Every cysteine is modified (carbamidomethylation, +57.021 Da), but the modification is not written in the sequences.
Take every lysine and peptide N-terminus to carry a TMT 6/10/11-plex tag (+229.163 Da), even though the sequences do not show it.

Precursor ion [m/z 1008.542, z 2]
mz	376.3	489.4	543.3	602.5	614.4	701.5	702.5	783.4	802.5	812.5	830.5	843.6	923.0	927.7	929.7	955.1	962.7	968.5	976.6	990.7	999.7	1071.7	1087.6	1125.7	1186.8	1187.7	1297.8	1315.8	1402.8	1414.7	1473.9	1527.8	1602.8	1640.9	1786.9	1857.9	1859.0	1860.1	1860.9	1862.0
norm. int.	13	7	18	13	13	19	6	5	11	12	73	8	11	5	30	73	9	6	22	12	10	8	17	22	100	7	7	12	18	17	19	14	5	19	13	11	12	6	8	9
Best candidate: PSEASEPCPTELLK
Assignment confidence: almost certain
Molecular formula: C82[13C]8H148N18[15N]2O29S | Monoisotopic mass: 2015.0651 Da | Matched intensity: 68% | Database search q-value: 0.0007 | Observed mass: 2015.069 Da
Ions assigned:
1186.8: y8
830.5: b6
929.7: y6
1640.9: b13
1473.9: y11
701.5: b5
1402.8: y10
543.3: b3
1414.7: b11
1087.6: b8
1527.8: b12
376.3: y1
614.4: b4
602.5: y3
1315.8: y9
812.5: b6-H2O
802.5: a6
999.7: precursor-H2O^2+
1071.7: y7-H2O
1187.7: y8 isotope
489.4: y2
1297.8: y9-H2O
702.5: b5 isotope
1602.8: y12
927.7: b7

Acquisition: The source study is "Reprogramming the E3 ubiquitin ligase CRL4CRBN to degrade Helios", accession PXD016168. The sample was sourced from Homo sapiens. Sample details: run type: fraction series; strain: Jurkat; material: cells; health: T-cell acute lymphoblastic leukemia cell line; time: 4 hours; tmt channels: vehicle (DMSO) x3, ALV1 1 µM, ALV2 1 µM; fraction: 15. Cleavage enzyme: trypsin. Recorded with CID fragmentation (instrument: Orbitrap Fusion Lumos). Fragment tolerance: 0.5 m/z.